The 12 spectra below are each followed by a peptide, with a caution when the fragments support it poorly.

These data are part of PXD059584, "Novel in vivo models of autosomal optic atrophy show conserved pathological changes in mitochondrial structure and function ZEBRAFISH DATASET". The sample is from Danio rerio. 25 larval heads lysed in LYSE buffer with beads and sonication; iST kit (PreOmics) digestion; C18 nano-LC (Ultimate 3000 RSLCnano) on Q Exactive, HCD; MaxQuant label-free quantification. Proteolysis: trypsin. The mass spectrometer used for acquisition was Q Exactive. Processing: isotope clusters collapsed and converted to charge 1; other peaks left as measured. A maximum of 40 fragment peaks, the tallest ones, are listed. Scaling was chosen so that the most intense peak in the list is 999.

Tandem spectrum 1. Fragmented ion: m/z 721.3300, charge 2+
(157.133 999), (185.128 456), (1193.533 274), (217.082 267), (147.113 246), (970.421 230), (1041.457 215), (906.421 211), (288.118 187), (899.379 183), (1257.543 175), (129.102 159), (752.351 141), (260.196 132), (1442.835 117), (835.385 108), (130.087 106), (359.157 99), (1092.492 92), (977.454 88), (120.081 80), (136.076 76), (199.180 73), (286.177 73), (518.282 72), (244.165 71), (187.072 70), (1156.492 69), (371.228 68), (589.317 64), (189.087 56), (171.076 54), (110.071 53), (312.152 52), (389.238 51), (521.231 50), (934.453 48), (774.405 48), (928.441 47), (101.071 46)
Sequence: AITDAAM[+15.9949]M[+31.9898]AEELK (90%)
Cleavages seen: 11 of 12
What each peak is: 147.113 y1, 260.196 y2, 389.238 y3, 518.282 y4, 589.317 y5, 752.351 y6, 899.379 y7, 970.421 y8, 1041.457 y9, 521.231 y9++, 1156.492 y10, 1257.543 y11, 185.128 b2, 286.177 b3, 129.102 y1-H2O, 130.087 y1-NH3, 371.228 y3-H2O, 835.385 y7-CH4SO, 906.421 y8-CH4SO, 977.454 y9-CH4SO, 1092.492 y10-CH4SO, 1193.533 y11-CH4SO, 157.133 a2, 187.072 internal DA, 189.087 internal TD-CO, 217.082 internal TD, 288.118 internal TDA, 359.157 internal TDAA

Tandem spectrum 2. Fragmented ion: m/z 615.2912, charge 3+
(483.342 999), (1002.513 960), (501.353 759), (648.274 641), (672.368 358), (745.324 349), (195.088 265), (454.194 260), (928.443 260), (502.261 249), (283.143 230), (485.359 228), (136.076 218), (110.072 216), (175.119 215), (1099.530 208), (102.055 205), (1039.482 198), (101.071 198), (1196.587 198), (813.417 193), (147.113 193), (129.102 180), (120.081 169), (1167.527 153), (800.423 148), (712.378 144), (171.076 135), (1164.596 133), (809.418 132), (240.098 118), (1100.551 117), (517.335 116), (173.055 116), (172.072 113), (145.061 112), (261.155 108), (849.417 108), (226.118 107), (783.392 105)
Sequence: GHP[+15.9949]GP[+15.9949]P[+15.9949]GPP[+15.9949]GEQGLP[+15.9949]GAGGK (35%); something unlisted (65%)
What each peak is: 147.113 y1, 261.155 y3, 502.261 y6, 672.368 y8, 800.423 y9, 1099.530 y12, 1196.587 y13, 195.088 b2, 648.274 b7, 745.324 b8, 129.102 y1-H2O, 783.392 y9-NH3, 454.194 internal P[+15.9949]GP[+15.9949]P[+15.9949]G, 101.071 imm Q, 102.055 imm E, 110.072 imm H

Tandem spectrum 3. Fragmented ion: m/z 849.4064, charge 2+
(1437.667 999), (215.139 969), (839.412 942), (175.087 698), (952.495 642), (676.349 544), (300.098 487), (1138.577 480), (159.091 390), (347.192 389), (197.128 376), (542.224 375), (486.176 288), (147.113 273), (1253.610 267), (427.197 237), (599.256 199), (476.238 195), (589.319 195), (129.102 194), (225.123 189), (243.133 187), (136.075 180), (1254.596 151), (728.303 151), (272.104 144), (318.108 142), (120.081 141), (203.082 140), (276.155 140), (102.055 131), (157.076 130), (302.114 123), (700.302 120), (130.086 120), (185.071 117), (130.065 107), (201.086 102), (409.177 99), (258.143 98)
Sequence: ELW[+15.9949]DWLYSLEAEK (90%)
Cleavages seen: 11 of 12
Protein match: Troponin T type 3b (Skeletal, fast) isoform X2 (tnnt3b, A0AB32TXX1)
Protein positions: 247-259
What each peak is: 147.113 y1, 276.155 y2, 347.192 y3, 476.238 y4, 589.319 y5, 676.349 y6, 839.412 y7, 952.495 y8, 1138.577 y9, 1253.610 y10, 243.133 b2, 129.102 y1-H2O, 130.086 y1-NH3, 258.143 y2-H2O, 1437.667 y11-H2O, 225.123 b2-H2O, 427.197 b3-H2O, 542.224 b4-H2O, 728.303 b5-H2O, 102.055 a1, 215.139 a2, 201.086 internal EA, 302.114 internal DW, 318.108 internal W[+15.9949]D, 136.075 imm Y, 159.091 imm W

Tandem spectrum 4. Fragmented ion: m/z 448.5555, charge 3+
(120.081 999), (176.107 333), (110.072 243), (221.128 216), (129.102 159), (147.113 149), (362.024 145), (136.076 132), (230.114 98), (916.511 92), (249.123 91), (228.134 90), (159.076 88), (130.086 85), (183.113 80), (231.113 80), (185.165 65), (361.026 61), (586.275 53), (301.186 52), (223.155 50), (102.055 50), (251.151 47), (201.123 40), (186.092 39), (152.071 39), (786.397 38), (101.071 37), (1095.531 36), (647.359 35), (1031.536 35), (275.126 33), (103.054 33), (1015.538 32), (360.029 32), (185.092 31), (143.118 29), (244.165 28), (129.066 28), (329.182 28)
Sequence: unknown

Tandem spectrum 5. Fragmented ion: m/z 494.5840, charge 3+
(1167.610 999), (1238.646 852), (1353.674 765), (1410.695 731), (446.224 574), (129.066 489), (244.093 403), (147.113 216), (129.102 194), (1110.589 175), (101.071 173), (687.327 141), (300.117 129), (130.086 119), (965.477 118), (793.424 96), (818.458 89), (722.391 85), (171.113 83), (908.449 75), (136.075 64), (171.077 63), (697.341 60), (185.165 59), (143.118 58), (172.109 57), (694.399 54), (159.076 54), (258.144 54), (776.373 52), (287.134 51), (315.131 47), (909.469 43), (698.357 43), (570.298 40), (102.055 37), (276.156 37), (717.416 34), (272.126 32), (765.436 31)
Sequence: AGDAGLRGPP[+15.9949]GAP[+15.9949]GEK (75%); something unlisted (25%)
What each peak is: 147.113 y1, 276.156 y2, 446.224 y4, 687.327 y7, 1110.589 y11, 1167.610 y12, 1238.646 y13, 1353.674 y14, 1410.695 y15, 129.066 b2, 244.093 b3, 315.131 b4, 698.357 b8, 908.449 b10, 965.477 b11, 129.102 y1-H2O, 130.086 y1-NH3, 258.144 y2-H2O, 697.341 y15-NH3++, 101.071 a2, 287.134 a4, 143.118 internal GL-CO, 171.077 internal P[+15.9949]G, 171.113 internal GL, 300.117 internal P[+15.9949]GE, 102.055 imm E

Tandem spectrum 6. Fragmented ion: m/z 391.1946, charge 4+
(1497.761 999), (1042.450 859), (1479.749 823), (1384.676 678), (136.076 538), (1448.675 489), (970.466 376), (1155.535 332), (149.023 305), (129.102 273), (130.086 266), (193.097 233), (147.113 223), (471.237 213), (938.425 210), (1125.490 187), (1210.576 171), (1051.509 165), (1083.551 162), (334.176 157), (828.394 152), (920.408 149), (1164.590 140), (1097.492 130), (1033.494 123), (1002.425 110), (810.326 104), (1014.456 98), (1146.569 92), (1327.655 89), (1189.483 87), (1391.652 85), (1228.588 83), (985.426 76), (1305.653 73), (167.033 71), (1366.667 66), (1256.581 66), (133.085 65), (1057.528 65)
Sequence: IGYLLGLNSADM[+15.9949]LK and a calcium ion in place of two protons (+37.947 Da), position not fixed by the fragments (40%); something unlisted (60%)
What each peak is: 147.113 y1, 1002.425 y9, 1228.588 y11, 1391.652 y12, 1448.675 y13, 334.176 b3, 1155.535 b11, 129.102 y1-H2O, 130.086 y1-NH3, 938.425 y9-CH4SO, 1051.509 y10-CH4SO, 1097.492 y10-H2O, 1164.590 y11-CH4SO, 1210.576 y11-H2O, 1327.655 y12-CH4SO, 1384.676 y13-CH4SO, 136.076 imm Y

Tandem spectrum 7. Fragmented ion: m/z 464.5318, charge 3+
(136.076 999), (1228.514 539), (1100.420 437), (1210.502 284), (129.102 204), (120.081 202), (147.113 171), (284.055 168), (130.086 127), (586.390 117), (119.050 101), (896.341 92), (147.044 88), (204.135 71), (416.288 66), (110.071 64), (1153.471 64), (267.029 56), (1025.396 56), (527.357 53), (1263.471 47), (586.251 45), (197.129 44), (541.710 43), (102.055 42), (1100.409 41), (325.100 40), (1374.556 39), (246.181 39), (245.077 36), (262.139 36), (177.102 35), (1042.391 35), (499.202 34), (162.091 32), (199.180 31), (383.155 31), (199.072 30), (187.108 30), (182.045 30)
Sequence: YGFNELPAEEGK with a calcium ion in place of two protons (+37.947 Da); the site is not settled (40%); something unlisted (60%)
What each peak is: 147.113 y1, 204.135 y2, 586.251 y10++, 1228.514 y11, 129.102 y1-H2O, 130.086 y1-NH3, 187.108 y2-NH3, 1153.471 y10-H2O, 1210.502 y11-H2O, 1042.391 b9-NH3, 102.055 imm E, 120.081 imm F, 136.076 imm Y

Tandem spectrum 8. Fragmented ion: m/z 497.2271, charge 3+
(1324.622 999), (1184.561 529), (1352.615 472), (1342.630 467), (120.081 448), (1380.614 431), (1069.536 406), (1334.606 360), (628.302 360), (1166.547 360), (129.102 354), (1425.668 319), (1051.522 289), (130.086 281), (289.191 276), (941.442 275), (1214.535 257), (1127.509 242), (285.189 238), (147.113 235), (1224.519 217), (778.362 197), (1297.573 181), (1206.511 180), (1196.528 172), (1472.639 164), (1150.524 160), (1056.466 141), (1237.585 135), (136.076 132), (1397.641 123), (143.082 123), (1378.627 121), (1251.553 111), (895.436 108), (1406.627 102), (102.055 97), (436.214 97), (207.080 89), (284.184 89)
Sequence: FSEDIERMMGFK (25%); MSADAM[+15.9949]LQALLGSK + a calcium ion in place of two protons (+37.947 Da) (site open) (5%); something unlisted (70%)
What each peak is for the first candidate: 147.113 y1, 628.302 y10++, 1342.630 y11, 1196.528 b10, 129.102 y1-H2O, 130.086 y1-NH3, 1237.585 y10-H2O, 1324.622 y11-H2O, 102.055 imm E, 120.081 imm F

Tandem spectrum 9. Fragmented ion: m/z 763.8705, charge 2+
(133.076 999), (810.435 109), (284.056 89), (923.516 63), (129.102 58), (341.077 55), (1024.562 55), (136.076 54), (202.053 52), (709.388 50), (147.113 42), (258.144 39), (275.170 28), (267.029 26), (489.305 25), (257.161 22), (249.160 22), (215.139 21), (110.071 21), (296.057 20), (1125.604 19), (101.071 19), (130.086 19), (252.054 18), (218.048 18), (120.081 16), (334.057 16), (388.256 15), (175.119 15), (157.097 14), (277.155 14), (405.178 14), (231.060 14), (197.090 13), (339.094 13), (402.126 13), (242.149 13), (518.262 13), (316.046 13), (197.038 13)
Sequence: DN[+0.9840]GNTTITGYTIQK (95%)
Cleavages seen: 10 of 13
Protein match: Myosin-binding protein H (mybphb, A6H8Q3)
Protein positions: 339-352
What each peak is: 147.113 y1, 275.170 y2, 388.256 y3, 489.305 y4, 709.388 y6, 810.435 y7, 923.516 y8, 1024.562 y9, 1125.604 y10, 231.060 b2, 402.126 b4, 129.102 y1-H2O, 130.086 y1-NH3, 257.161 y2-H2O, 258.144 y2-NH3, 101.071 imm Q, 136.076 imm Y

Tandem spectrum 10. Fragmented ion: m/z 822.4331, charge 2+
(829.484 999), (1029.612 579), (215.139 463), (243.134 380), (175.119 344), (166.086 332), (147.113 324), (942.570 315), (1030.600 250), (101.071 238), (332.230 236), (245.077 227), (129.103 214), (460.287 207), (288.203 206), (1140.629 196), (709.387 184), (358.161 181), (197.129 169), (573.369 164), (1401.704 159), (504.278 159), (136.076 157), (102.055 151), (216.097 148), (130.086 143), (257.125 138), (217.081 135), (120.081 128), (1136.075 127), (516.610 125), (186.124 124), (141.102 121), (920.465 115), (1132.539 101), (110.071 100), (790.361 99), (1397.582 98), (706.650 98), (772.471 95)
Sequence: IEDEQSLGAQLQK[+57.0215]K (90%)
Cleavages seen: 10 of 13
What each peak is: 147.113 y1, 332.230 y2, 460.287 y3, 573.369 y4, 772.471 y6, 829.484 y7, 942.570 y8, 1029.612 y9, 243.134 b2, 358.161 b3, 129.103 y1-H2O, 130.086 y1-NH3, 1140.629 y10-NH3, 215.139 a2, 216.097 internal QS, 217.081 internal ED-CO, 245.077 internal ED, 257.125 internal GAQ, 101.071 imm Q, 102.055 imm E

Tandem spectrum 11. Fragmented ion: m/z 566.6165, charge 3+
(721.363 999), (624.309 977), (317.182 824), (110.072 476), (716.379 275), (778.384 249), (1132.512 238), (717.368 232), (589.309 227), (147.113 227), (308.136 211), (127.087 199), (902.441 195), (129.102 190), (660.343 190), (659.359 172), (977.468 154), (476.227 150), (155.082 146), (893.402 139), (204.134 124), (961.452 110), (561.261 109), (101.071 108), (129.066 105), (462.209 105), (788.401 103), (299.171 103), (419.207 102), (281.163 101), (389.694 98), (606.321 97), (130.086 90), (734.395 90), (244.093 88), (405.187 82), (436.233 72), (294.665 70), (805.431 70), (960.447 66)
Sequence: QGLHGLAGADGPP[+15.9949]GHP[+15.9949]GK (70%); something unlisted (30%)
What each peak is: 147.113 y1, 204.134 y2, 317.182 y3, 624.309 y6, 721.363 y7, 778.384 y8, 389.694 y8++, 893.402 y9, 299.171 b3, 436.233 b4, 734.395 b8, 805.431 b9, 129.102 y1-H2O, 130.086 y1-NH3, 281.163 b3-H2O, 419.207 b4-NH3, 476.227 b5-NH3, 589.309 b6-NH3, 294.665 b6-H2O++, 659.359 b7-H2O, 660.343 b7-NH3, 716.379 b8-H2O, 717.368 b8-NH3, 788.401 b9-NH3, 902.441 b10-H2O, 960.447 b11-NH3, 101.071 a1, 127.087 internal GP-CO, 129.066 internal AG, 155.082 internal GP, 244.093 internal GAD, 308.136 internal P[+15.9949]GH, 405.187 internal PP[+15.9949]GH, 110.072 imm H

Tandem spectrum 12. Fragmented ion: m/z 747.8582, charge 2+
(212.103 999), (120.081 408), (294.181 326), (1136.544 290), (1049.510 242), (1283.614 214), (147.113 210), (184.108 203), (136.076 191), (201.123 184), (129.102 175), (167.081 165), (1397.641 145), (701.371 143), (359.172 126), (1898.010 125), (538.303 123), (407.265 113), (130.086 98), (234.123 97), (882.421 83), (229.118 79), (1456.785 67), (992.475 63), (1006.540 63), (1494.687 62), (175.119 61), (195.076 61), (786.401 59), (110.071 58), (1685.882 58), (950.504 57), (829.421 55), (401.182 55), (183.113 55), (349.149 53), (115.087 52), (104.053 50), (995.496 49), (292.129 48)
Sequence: PNFSGYQYMLFK (99%)
Cleavages seen: 10 of 11
Protein match: Crygmx protein (crygmx, Q5XTN0)
Protein positions: 49-60
What each peak is: 147.113 y1, 294.181 y2, 407.265 y3, 538.303 y4, 701.371 y5, 829.421 y6, 1049.510 y8, 1136.544 y9, 1283.614 y10, 1397.641 y11, 212.103 b2, 359.172 b3, 129.102 y1-H2O, 130.086 y1-NH3, 195.076 b2-NH3, 184.108 a2, 292.129 internal YQ, 349.149 internal NFS, 104.053 imm M, 120.081 imm F, 136.076 imm Y